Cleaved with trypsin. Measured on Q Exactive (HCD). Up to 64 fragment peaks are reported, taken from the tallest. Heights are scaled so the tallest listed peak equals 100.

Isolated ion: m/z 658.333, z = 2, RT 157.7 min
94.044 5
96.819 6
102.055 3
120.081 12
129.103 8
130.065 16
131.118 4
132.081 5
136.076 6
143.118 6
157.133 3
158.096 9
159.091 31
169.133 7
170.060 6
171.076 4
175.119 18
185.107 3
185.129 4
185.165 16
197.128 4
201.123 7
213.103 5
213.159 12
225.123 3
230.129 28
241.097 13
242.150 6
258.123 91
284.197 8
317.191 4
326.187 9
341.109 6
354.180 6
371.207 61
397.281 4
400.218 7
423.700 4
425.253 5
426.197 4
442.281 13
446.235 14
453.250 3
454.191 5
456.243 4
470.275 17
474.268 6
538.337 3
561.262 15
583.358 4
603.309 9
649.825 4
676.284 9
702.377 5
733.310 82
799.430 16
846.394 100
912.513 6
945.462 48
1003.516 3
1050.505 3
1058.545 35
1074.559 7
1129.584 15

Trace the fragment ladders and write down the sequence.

Neutral precursor mass: 1314.651 Da, from m/z 658.333 at charge 2+.

y series (read from the C-terminus; start 19.018, water plus a proton):
y1 175.119: +156.101 = R
y3 317.191: +142.072 = a gap consistent with A + A
y4 446.235: +129.044 = E
y5 561.262: +115.027 = D
y6 676.284: +115.022 = D
y7 733.310: +57.026 = G
y8 846.394: +113.084 = L/I
y9 945.462: +99.068 = V
y10 1058.545: +113.083 = L/I
y11 1129.584: +71.039 = A
Going from the last y ion to the whole peptide (MH+): 186.07 = W

Take a proton (1.007) as the start and read the b series from the N-terminus:
b2 258.123: +257.116 = a gap, perhaps A + W, or E + Q
b3 371.207: +113.084 = L/I
b4 470.275: +99.068 = V
b5 583.358: +113.083 = L/I

Reading, N- to C-terminus: WALVLGDDE[142.072 Da]R (unresolved stretches are given as masses). L stands for leucine or isoleucine, which have the same mass.

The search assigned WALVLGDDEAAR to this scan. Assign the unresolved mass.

The gap of 142.072 is AA, calculated 142.074.
Peptide mass: 1314.657 Da (calculated).

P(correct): 99%
Fragment annotation:
102.055,immonium E
157.133,int(AL-CO)
159.091,immonium W
175.119,y1
185.129,int(AL)
185.165,int(LV-CO)
213.159,int(LV)
230.129,a2
258.123,b2
284.197,int(ALV)
317.191,y3
371.207,b3
397.281,int(ALVL)
423.700,y8++
442.281,a4
446.235,y4
470.275,b4
561.262,y5
583.358,b5
649.825,precursor-NH3++
676.284,y6
733.310,y7
846.394,y8
945.462,y9
1058.545,y10
1129.584,y11